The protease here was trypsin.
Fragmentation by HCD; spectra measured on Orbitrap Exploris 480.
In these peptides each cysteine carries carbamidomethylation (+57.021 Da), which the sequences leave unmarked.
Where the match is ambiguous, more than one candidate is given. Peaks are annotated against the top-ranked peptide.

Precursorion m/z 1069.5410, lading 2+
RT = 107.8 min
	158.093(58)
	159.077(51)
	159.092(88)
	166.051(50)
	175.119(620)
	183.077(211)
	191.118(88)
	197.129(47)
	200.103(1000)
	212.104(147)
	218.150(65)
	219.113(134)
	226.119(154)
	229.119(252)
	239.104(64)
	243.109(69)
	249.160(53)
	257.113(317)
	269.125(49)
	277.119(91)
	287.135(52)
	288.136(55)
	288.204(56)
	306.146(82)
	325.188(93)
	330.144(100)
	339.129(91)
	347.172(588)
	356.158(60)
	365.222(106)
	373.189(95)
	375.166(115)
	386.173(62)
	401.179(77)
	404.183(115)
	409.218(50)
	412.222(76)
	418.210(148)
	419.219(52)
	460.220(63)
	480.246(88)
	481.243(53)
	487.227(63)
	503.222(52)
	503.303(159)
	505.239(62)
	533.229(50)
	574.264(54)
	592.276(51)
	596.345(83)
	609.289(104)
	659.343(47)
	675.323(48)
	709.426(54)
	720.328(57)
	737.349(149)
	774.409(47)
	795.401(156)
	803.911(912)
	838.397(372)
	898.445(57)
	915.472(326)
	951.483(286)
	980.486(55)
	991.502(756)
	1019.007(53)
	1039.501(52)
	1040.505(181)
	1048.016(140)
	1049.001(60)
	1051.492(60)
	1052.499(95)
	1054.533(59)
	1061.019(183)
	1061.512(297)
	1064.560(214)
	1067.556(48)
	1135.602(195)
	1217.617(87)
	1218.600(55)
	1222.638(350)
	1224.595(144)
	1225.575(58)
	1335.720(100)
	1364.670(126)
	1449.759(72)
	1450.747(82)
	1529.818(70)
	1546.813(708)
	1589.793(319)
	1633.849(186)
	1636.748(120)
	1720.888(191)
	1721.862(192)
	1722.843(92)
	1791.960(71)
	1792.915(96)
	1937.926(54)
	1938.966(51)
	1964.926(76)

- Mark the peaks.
  int(AS) = 159.077, b_2-NH3 = 183.077, int(FA-CO) = 191.118, b_2 = 200.103, int(PN) = 212.104, y_2 = 218.150, int(FA) = 219.113, int(FAS-H2O) = 288.136, int(FAS) = 306.146, int(PNL) = 325.188, b_3-NH3 = 330.144, b_3 = 347.172, y_3 = 365.222, b_4-NH3 = 401.179, int(SPNL) = 412.222, b_4 = 418.210, y_4 = 480.246, b_5-H2O = 487.227, b_5 = 505.239, b_6-H2O = 574.264, b_6 = 592.276, int(PNLSAL) = 596.345, y_5 = 609.289, y_6-NH3 = 720.328, y_6 = 737.349, y_7 = 838.397, b_9-H2O = 898.445, y_8 = 951.483, y_9 = 1064.560, y_10 = 1135.602, y_11 = 1222.638, y_12 = 1335.720, y_13 = 1449.759, y_14 = 1546.813, y_15 = 1633.849, y_16 = 1720.888, y_18 = 1938.966

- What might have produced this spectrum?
  AQFASSPNLSALLTQEDFAK (99%)

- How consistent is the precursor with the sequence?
  The theoretical m/z is 1069.5419, which gives an error of -0.8 ppm.

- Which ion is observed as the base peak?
  Ion b_2 is the peak at m/z 200.103: the first 2 residues (AQ), charge 1+.